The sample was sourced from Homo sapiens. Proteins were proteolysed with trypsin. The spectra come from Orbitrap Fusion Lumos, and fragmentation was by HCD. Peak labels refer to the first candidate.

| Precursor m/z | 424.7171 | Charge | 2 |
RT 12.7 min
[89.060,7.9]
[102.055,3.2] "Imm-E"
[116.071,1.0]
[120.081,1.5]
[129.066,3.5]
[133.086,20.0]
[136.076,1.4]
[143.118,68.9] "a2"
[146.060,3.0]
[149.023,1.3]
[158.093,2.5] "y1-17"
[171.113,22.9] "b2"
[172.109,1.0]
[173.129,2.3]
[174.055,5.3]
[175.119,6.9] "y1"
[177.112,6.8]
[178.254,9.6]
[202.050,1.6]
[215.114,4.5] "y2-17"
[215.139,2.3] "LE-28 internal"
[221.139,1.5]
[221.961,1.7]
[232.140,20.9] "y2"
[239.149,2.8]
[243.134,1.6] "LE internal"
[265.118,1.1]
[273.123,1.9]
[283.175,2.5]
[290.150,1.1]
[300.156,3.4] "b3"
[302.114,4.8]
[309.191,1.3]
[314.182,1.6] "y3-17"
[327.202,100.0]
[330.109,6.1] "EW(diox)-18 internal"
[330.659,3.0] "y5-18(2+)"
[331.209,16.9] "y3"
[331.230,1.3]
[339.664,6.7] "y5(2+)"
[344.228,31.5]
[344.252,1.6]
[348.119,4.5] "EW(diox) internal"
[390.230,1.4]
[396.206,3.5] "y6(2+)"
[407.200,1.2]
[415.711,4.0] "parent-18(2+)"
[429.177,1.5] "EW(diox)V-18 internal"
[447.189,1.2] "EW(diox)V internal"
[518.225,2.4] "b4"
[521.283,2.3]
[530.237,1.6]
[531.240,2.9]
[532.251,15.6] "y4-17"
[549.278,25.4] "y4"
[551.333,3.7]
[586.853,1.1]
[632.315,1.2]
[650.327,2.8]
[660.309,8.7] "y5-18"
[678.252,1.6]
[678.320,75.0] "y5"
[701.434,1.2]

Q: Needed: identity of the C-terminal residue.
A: Arginine, written R.

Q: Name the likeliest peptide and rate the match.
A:
#1 GLEW(diox)VGR (90%)

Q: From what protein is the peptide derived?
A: Immunoglobulin heavy variable 3-72 (IGHV3-72, A0A0B4J1Y9), residues 63 to 69; the same sequence is also encoded elsewhere (other genes: 2).

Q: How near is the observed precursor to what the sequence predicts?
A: +1.0 ppm, based on a calculated m/z of 424.7167.